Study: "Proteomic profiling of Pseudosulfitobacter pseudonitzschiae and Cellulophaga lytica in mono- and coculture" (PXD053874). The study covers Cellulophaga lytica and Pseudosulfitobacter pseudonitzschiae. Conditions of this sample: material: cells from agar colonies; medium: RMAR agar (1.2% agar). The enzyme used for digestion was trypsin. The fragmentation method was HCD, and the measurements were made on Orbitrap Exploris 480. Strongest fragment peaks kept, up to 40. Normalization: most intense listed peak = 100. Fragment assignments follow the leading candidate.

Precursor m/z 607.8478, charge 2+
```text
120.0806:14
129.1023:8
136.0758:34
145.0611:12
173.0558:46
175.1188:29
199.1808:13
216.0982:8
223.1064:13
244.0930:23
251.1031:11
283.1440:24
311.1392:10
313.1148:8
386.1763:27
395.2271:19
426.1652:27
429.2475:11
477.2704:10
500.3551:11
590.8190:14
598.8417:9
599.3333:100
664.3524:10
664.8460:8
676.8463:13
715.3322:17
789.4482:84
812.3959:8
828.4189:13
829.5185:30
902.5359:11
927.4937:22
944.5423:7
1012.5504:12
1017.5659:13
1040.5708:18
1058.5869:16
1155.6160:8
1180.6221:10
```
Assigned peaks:
y(1): 175.1188
y(4): 500.3551
y(7): 829.5185
y(8): 944.5423
y(9): 1058.5869
b(3): 386.1763
b(6): 715.3322
b(7): 828.4189
b(8): 927.4937
b(9): 1040.5708
parent-H2O++: 598.8417
parent-NH3++: 599.3333
Peptide candidates: {"RNDISELVLR": 0.99}
Modified residues: none; Calculated mass: 1213.6779 Da; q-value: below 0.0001; Residues the ladder does not order: I4-E6
Probably co-isolated: DGASYFYDIPSKTQTK/3 at m/z 607.63, with b(2) 173.0558, b(3) 244.0930, y(7) 789.4482, y(8) 902.5359, y(10) 1180.6221